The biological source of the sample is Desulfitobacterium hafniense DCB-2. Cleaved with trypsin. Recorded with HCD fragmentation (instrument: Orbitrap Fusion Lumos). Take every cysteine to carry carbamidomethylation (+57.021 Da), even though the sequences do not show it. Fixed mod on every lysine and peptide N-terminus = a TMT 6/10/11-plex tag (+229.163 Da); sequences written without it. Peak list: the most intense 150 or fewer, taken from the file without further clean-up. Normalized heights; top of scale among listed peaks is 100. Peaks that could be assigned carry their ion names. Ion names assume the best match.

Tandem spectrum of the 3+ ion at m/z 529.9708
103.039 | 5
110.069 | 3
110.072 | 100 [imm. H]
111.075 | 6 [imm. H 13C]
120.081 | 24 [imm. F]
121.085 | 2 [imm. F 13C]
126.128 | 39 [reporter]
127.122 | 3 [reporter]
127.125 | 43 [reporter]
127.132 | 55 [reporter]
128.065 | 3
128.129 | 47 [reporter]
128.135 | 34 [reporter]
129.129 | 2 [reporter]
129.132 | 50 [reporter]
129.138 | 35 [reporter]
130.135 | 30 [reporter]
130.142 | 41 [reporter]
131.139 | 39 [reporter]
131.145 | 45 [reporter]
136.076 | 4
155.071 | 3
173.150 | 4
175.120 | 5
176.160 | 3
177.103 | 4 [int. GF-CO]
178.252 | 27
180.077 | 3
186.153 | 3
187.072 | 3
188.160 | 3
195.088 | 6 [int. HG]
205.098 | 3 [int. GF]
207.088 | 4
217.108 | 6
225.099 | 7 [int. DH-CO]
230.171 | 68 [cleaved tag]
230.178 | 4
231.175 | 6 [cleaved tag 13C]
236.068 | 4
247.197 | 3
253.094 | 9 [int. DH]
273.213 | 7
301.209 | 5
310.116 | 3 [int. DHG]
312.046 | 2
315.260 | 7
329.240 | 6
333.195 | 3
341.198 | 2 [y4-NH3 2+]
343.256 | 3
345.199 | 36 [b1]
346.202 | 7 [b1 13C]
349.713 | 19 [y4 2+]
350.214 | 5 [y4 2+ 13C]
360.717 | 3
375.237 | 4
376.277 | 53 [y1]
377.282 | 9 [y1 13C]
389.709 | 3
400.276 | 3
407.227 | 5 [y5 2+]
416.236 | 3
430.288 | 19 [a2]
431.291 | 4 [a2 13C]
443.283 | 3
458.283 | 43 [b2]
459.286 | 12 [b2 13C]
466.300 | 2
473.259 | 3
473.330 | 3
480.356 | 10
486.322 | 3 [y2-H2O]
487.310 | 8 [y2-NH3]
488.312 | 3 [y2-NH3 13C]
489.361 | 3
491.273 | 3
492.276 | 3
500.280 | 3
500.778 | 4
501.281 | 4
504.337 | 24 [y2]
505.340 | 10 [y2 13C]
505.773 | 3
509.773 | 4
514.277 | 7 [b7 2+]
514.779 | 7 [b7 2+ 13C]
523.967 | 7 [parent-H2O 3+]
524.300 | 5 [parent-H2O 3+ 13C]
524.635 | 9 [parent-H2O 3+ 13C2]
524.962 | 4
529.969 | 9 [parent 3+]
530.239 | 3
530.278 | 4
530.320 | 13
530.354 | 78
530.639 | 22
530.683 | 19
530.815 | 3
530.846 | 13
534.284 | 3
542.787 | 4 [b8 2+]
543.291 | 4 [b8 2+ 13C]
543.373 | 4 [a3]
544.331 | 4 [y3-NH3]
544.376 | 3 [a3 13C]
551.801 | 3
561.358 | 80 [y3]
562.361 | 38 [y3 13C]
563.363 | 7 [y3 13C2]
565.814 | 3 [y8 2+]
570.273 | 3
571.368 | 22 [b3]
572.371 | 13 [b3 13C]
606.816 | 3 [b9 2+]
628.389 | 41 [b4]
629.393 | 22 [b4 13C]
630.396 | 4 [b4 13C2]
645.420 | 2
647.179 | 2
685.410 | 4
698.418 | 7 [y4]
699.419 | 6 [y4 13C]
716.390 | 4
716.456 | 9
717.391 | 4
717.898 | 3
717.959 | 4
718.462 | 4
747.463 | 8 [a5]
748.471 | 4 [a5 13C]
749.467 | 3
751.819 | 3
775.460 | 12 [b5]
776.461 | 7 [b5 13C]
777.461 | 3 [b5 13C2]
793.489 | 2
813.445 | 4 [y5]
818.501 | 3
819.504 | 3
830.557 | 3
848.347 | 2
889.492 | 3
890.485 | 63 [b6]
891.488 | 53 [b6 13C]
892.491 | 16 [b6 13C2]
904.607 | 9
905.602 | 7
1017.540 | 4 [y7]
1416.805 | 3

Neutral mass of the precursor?
From (m/z − 1.00728) × 3 we get 1586.891 Da.

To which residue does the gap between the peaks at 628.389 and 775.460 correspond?
That is a gap of 147.071, so it matches phenylalanine (F) (residue mass 147.068).

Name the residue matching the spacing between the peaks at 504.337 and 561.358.
Peak-to-peak difference 57.021; matches glycine (G), residue mass 57.021.

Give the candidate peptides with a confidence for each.
* DIIGFDHGQK (secure)

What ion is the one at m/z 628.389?
Identity of m/z 628.389: b4 - the first 4 residues (DIIG), charge 1+.

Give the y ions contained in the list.
y1, y2, y3, y4, y5, y7 and y8.